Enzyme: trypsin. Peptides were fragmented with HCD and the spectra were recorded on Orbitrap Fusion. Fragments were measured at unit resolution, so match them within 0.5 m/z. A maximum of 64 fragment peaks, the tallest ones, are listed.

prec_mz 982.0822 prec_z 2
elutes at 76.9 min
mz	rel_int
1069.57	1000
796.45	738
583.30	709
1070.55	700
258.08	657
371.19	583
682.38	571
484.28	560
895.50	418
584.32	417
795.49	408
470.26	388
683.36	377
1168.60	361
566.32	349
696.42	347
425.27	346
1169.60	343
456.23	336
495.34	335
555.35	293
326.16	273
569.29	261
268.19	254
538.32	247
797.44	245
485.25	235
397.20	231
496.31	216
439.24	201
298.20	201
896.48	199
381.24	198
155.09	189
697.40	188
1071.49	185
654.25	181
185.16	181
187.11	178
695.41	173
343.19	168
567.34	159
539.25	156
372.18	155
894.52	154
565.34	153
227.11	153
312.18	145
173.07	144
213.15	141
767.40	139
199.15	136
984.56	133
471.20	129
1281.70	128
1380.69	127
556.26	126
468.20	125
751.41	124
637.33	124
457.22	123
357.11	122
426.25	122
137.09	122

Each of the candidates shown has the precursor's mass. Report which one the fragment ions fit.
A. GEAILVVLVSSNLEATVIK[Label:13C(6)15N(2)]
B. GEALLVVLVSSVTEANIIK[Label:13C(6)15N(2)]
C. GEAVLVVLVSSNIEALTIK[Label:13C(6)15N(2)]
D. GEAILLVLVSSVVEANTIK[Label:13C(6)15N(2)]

B (GEALLVVLVSSVTEANIIK[Label:13C(6)15N(2)]).

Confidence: 99%
Ion assignments: 137.09 -> y1-H2O, 155.09 -> y1, 187.11 -> b2, 258.08 -> b3, 268.19 -> y2, 343.19 -> a4, 371.19 -> b4, 372.18 -> b4 isotope, 381.24 -> y3, 456.23 -> a5, 484.28 -> b5, 485.25 -> b5 isotope, 495.34 -> y4, 555.35 -> a6, 565.34 -> b6-H2O, 566.32 -> y5, 567.34 -> y5 isotope, 583.30 -> b6, 682.38 -> b7, 695.41 -> y6, 767.40 -> a8, 795.49 -> b8, 796.45 -> y7, 797.44 -> y7 isotope, 894.52 -> b9, 895.50 -> y8, 896.48 -> y8 isotope, 1069.57 -> y10, 1070.55 -> y10 isotope, 1168.60 -> y11, 1281.70 -> y12, 1380.69 -> y13 or b14-NH3